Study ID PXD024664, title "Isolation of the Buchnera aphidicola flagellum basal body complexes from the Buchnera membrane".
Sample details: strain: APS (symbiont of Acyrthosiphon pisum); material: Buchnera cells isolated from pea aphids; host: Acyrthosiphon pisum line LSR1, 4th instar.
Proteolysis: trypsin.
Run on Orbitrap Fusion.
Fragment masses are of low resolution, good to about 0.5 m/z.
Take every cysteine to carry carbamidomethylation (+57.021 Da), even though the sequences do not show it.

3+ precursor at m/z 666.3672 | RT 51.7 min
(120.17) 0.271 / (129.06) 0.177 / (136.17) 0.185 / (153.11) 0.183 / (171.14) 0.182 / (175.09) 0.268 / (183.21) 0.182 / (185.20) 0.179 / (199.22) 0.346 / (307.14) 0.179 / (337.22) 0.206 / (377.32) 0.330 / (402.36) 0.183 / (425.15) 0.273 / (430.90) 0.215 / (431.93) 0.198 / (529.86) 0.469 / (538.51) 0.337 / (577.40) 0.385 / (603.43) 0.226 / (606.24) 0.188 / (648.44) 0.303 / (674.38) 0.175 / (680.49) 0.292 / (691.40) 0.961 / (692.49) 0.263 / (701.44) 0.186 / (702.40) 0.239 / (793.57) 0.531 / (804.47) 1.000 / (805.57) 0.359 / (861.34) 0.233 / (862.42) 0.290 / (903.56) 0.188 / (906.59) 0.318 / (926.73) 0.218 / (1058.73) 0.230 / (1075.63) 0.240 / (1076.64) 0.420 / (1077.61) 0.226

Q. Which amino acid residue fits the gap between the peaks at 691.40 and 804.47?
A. Delta = 113.07; match: leucine or isoleucine (L/I) (residue mass 113.08).

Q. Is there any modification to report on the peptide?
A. No modifications to list.

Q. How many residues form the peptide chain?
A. The peptide has 19 residues.

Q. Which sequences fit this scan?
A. VASDHIGILSTVINSLAMR - 99%

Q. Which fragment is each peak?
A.
mz,ion
175.09,y1
377.32,y3
577.40,y5
691.40,y6
804.47,y7
903.56,y8
171.14,b2
680.49,b7
793.57,b8
906.59,b9
674.38,y6-NH3
153.11,b2-H2O
1076.64,b11-H2O
692.49,y6 13C
805.57,y7 13C
1077.61,b11-H2O 13C

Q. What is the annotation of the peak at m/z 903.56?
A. The signal at m/z 903.56 is annotated y8: the last 8 residues (VINSLAMR), charge 1+.